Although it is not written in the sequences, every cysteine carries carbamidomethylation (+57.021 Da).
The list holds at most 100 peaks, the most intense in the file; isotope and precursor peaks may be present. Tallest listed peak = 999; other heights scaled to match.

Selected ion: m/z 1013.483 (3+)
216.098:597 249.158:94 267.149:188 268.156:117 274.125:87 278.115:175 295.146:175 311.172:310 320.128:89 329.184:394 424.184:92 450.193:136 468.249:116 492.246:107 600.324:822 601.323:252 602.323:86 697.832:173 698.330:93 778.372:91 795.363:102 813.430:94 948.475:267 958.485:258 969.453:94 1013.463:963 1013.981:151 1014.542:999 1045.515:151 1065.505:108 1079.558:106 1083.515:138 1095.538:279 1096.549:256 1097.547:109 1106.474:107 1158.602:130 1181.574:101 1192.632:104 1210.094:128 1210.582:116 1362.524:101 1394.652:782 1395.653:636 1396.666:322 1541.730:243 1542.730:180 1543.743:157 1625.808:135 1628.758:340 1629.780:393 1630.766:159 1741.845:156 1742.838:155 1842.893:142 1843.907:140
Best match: NTLYEGGIYNATLSFPSDFPNHPPQMK - 90%
Modified residues: none | Explained intensity: 55% | Backbone bonds with an ion: 11 of 26 | Neutral mass: 3037.427 Da
Fragment matches:
b2	216.098
internal YN	278.115
b3-H2O	311.172
b3	329.184
b4	492.246
y5	600.324
y5 iso1	601.323
y5 iso2	602.323
y12++	697.832
y12++ iso1	698.330
y8	948.475
y9	1095.538
y9 iso1	1096.549
y9 iso2	1097.547
y12	1394.652
y12 iso1	1395.653
y12 iso2	1396.666
y13	1541.730
y13 iso1	1542.730
y13 iso2	1543.743
y14	1628.758
b16	1741.845
b16 iso1	1742.838
y16	1842.893
y16 iso1	1843.907

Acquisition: Sample details: organism: Plasmodium falciparum; strain: NF54; extract: streptavidin pull-down of biotinylated proteins; method: nanoLC-MS/MS Orbitrap Exploris 480 DDA positive mode. The protease used was trypsin. Precursor fragmentation: HCD.